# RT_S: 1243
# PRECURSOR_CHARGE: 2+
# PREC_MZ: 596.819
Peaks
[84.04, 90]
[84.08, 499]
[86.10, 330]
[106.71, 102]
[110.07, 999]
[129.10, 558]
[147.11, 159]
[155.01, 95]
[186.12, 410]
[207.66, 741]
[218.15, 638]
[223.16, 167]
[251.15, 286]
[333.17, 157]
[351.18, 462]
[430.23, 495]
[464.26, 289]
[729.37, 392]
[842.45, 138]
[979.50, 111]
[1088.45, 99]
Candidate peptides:
#1 NVHIIGEPDAK | 0.99
Mods: none | Formula: C52H85N15O17 | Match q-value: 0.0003 | Source protein: Venom protein (A0A646QCE5) | Residues: 39-49 | Measured neutral mass: 1191.623 Da
Peak labels:
147.11	y1
218.15	y2
430.23	y4
729.37	y7
842.45	y8
351.18	b3
464.26	b4
129.10	y1-H2O
333.17	b3-H2O
186.12	a2
223.16	internal-HI-CO
251.15	internal-HI
84.04	immonium E-H2O
84.08	immonium K-NH3
86.10	immonium L/I
110.07	immonium H

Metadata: The sample: organism: Hemiscolopendra marginata; material: whole venom; extract: tryptic digest with spiked E. coli protein standards. Peptides were produced with trypsin as the protease. The instrument used was Q Exactive HF.